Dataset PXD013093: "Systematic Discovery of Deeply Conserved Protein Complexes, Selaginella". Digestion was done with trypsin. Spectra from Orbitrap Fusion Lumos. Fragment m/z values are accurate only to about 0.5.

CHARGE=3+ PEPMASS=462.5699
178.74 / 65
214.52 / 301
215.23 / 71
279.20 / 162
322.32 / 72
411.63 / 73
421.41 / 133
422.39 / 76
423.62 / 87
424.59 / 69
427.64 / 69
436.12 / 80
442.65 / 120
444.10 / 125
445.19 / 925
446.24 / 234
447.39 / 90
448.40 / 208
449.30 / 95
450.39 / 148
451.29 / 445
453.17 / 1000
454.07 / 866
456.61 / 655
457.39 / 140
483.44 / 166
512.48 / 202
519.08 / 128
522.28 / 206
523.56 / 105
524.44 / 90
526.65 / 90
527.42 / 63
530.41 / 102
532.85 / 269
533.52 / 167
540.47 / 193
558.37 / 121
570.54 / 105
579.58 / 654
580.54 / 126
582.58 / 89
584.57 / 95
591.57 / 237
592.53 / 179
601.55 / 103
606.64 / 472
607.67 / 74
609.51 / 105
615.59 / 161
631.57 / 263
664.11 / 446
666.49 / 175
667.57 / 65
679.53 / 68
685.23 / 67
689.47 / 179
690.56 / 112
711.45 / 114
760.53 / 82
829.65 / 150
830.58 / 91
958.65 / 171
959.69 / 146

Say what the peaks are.
* 322.32 = y2
* 421.41 = y3
* 522.28 = y4
* 609.51 = y5
* 666.49 = y6
* 829.65 = y7
* 958.65 = y8
* 615.59 = y10(2+)
* 279.20 = b4(2+)
* 483.44 = b8(2+)
* 532.85 = b9(2+)
* 606.64 = b10(2+)
* 456.61 = p-H2O(3+)
* 667.57 = y6 isotope
* 830.58 = y7 isotope

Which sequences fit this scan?
RRDEYGSTVFR
Confidence: very high, 99%
Other possibilities: none

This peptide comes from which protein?
etheroleic acid synthase (CYP74K2, D8S630), residues 41 to 51 (other genes whose proteins hold it: 4).

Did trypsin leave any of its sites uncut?
2 altogether: after R1 and R2.

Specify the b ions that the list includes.
b4, b8, b9 and b10.

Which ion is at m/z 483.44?
The ion observed at m/z 483.44 is b8(2+). It represents the first 8 residues (RRDEYGST), charge 2+.